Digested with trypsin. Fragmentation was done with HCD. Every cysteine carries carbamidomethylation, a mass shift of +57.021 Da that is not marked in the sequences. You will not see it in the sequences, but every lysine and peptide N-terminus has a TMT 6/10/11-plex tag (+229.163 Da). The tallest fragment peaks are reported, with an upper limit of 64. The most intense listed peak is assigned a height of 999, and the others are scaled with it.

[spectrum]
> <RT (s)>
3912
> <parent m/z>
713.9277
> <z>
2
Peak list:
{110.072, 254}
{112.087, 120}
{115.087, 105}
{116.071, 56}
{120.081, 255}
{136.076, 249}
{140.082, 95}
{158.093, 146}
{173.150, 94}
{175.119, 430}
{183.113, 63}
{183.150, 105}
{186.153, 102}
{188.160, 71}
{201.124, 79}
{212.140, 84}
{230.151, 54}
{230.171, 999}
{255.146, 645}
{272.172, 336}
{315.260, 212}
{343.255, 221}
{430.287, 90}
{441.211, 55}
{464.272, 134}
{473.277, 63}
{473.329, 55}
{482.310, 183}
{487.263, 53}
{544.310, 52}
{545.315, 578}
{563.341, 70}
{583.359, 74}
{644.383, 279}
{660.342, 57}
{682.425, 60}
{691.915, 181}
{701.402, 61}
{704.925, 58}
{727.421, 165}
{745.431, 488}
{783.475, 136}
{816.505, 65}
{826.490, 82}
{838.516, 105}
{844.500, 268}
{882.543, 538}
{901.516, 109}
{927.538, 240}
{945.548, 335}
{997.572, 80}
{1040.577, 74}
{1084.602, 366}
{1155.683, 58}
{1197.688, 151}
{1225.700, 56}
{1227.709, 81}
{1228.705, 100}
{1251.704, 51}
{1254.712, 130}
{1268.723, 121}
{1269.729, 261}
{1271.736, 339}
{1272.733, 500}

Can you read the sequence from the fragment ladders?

Charge 2+ and m/z 713.9277 put the neutral mass of the precursor at 1425.841 Da.

With water plus a proton (19.018) as the starting point, the y ladder from the C-terminus reads:
y1 175.119: +156.101 = R
y2 272.172: +97.053 = P
y4 482.310: +210.138 = tentatively L/I + P, order unknown
y5 583.359: +101.049 = T
y6 682.425: +99.066 = V
y7 783.475: +101.050 = T
y8 882.543: +99.068 = V
y9 997.572: +115.029 = D
y10 1084.602: +87.030 = S
Last y ion to whole peptide (MH+): 342.25 = L/I with the terminal +229.16

The b series is read from the N-terminus and starts from a proton (1.007):
b1 343.255: +342.248 = L/I with the terminal +229.16
b2 430.287: +87.032 = S
b3 545.315: +115.028 = D
b4 644.383: +99.068 = V
b5 745.431: +101.048 = T
b6 844.500: +99.069 = V
b7 945.548: +101.048 = T
b9 1155.683: +210.135 = tentatively L/I + P, order unknown
End of the b ladder to MH+ - H2O: 253.15 = tentatively P + R, order unknown

So far the sequence reads LSDVTVT(210.135 Da)PR, with masses in place of the unread parts. Read L as L or I.

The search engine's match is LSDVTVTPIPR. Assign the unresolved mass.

PI weighs 210.137, for the gap of 210.135.
Whole peptide: calculated 1425.839 Da, measured 1425.841.

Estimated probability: 99%
Fragment matches: 175.119 [y1], 272.172 [y2], 482.310 [y4], 583.359 [y5], 682.425 [y6], 783.475 [y7], 882.543 [y8], 997.572 [y9], 1084.602 [y10], 343.255 [b1], 430.287 [b2], 545.315 [b3], 644.383 [b4], 745.431 [b5], 844.500 [b6], 945.548 [b7], 1155.683 [b9], 158.093 [y1-NH3], 255.146 [y2-NH3], 727.421 [b5-H2O], 826.490 [b6-H2O], 927.538 [b7-H2O], 315.260 [a1], 816.505 [a6], 704.925 [prec-H2O(2+)], 183.113 [internal VT-H2O], 201.124 [internal VT], 112.087 [immonium R-NH3], 230.171 [intact tag]